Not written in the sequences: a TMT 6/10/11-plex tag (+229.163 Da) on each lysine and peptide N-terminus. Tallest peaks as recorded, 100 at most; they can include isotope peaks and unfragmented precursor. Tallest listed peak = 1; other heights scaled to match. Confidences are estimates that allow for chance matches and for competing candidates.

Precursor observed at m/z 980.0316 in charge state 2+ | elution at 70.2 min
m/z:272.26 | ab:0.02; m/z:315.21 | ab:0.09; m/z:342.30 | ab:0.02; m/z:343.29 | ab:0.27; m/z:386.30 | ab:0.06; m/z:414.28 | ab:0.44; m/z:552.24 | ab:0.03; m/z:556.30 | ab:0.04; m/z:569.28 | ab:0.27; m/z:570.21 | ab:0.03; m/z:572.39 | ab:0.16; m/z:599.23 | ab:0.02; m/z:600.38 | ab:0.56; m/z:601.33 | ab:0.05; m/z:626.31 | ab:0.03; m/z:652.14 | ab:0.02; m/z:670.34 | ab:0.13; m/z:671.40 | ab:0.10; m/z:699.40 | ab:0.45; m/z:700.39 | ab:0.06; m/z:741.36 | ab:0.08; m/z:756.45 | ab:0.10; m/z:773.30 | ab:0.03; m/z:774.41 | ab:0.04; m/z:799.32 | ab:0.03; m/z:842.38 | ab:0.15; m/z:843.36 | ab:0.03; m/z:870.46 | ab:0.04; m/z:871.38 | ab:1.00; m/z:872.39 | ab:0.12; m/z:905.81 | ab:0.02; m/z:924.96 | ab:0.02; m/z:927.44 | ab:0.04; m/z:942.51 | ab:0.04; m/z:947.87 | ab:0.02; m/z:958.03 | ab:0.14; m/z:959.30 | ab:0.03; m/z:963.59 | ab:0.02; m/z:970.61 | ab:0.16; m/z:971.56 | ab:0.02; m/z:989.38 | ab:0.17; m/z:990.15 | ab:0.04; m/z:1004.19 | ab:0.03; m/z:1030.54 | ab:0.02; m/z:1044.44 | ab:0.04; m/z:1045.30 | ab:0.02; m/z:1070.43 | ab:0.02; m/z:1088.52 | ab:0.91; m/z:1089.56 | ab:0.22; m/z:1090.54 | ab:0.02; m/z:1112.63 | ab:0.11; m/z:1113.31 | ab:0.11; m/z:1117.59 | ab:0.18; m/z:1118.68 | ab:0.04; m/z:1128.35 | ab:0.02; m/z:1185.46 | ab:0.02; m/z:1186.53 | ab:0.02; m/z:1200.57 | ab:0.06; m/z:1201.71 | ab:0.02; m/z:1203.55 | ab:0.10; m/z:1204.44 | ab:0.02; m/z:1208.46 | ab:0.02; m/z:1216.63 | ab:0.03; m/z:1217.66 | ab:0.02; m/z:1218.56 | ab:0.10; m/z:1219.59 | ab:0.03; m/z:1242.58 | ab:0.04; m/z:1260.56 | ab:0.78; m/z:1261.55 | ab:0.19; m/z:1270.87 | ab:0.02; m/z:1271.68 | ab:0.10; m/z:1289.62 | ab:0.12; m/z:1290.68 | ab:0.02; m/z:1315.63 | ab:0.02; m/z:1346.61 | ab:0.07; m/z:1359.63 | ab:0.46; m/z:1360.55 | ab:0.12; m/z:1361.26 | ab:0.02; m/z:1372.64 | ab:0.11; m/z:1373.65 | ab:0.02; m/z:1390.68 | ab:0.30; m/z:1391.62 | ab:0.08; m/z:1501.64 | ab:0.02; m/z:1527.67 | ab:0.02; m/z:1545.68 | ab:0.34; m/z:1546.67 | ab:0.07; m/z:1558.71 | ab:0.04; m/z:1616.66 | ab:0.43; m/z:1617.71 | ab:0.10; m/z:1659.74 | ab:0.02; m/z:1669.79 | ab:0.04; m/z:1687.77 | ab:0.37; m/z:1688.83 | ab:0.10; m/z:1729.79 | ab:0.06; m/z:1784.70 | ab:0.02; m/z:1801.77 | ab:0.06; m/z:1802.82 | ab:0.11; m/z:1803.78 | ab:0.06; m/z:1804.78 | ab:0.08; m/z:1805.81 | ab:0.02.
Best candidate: LAWVGDVFTATPAEPR (0.99)
Mods: only the fixed ones
Mass error: +1.1 ppm
Matched intensity: 85%
Backbone bonds with an ion: 13 of 15
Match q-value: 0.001
Organism: Homo sapiens
Peak identities: 272.26: y2 | 315.21: a1 | 343.29: b1 | 386.30: a2 | 414.28: b2 | 552.24: y5-NH3 | 569.28: y5 | 570.21: y5+i | 572.39: a3 | 600.38: b3 | 601.33: b3+i | 670.34: y6 | 699.40: b4 | 700.39: b4+i | 741.36: y7 | 756.45: b5 | 773.30: y14^2 | 842.38: y8 | 871.38: b6 | 872.39: b6+i | 942.51: a7 | 970.61: b7 | 971.56: b7+i | 989.38: y9 | 1070.43: y10-H2O | 1088.52: y10 | 1089.56: y10+i | 1117.59: b8 | 1118.68: b8+i | 1185.46: y11-H2O | 1186.53: y11-NH3 | 1200.57: b9-H2O | 1201.71: b9-H2O+i | 1203.55: y11 | 1204.44: y11+i | 1218.56: b9 | 1219.59: b9+i | 1242.58: y12-H2O | 1260.56: y12 | 1261.55: y12+i | 1271.68: b10-H2O | 1289.62: b10 | 1290.68: b10+i | 1359.63: y13 | 1360.55: y13+i | 1372.64: b11-H2O | 1373.65: b11-H2O+i | 1390.68: b11 | 1391.62: b11+i | 1527.67: y14-H2O | 1545.68: y14 | 1546.67: y14+i | 1558.71: b13 | 1616.66: y15 | 1617.71: y15+i | 1669.79: b14-H2O | 1687.77: b14 | 1688.83: b14+i

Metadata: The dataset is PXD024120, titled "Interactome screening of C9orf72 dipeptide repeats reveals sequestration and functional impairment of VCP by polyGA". The biological material was derived from Homo sapiens. Biotin labelling of BioID2-DPR expressing HEK293T cells, streptavidin bead pull-down, on-bead trypsin digestion, C18 desalting, TMT labelling; 50 cm EASY-spray column, Orbitrap Fusion Lumos, MultiNotch MS3. The sample: strain: HEK293T; material: cells; extract: streptavidin pull-down of biotinylated proteins; mixed conditions: BioID2 alone, BioID2-polyGP, -polyGA, -polyPA, -polyGR, -polyPR, pools. The digesting enzyme was trypsin. Peptides were fragmented with CID and the spectra were recorded on Orbitrap Fusion Lumos. MS2 resolution: low (0.5 m/z tolerance).